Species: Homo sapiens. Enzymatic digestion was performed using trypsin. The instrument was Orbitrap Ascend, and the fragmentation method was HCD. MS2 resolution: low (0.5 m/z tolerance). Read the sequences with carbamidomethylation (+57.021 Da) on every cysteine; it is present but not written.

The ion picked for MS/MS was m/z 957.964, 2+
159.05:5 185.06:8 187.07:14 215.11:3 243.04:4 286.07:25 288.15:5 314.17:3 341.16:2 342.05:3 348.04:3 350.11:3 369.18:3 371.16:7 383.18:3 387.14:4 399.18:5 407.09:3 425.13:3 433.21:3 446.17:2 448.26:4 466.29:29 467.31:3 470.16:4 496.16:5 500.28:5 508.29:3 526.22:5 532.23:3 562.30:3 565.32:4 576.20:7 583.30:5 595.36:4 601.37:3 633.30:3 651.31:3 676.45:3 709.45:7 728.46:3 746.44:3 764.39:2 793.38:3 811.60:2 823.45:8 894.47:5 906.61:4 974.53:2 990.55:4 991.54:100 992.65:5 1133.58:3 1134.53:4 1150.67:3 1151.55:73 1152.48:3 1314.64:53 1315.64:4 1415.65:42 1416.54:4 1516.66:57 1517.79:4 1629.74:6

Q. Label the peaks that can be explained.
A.
y1 185.06
y3 369.18
y4 466.29
y5 595.36
y6 709.45
y7 823.45
y8 894.47
y9 991.54
y10 1151.55
y11 1314.64
y12 1415.65
y13 1516.66
y14 1629.74
b2 187.07
b3 286.07
b4 399.18
b5 500.28
b6 601.37
b7 764.39
y9-NH3 974.53
y10-H2O 1133.58
y10-NH3 1134.53
b6-H2O 583.30
b7-H2O 746.44
a2 159.05
a4 371.16
y4 isotope 467.31
y9 isotope 992.65
y10 isotope 1152.48
y11 isotope 1315.64
y12 isotope 1416.54
y13 isotope 1517.79

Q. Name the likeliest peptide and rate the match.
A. GEVITTYCPANNEPIAR[Label:13C(6)15N(4)]
Posterior probability: 99%

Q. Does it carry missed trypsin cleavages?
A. No site was missed.

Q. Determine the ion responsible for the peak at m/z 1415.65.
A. The m/z 1415.65 peak is y12, meaning the last 12 residues (TYCPANNEPIAR), charge 1+.

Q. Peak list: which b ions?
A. b2, b3, b4, b5, b6 and b7.

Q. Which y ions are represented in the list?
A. y1, y3, y4, y5, y6, y7, y8, y9, y10, y11, y12, y13 and y14.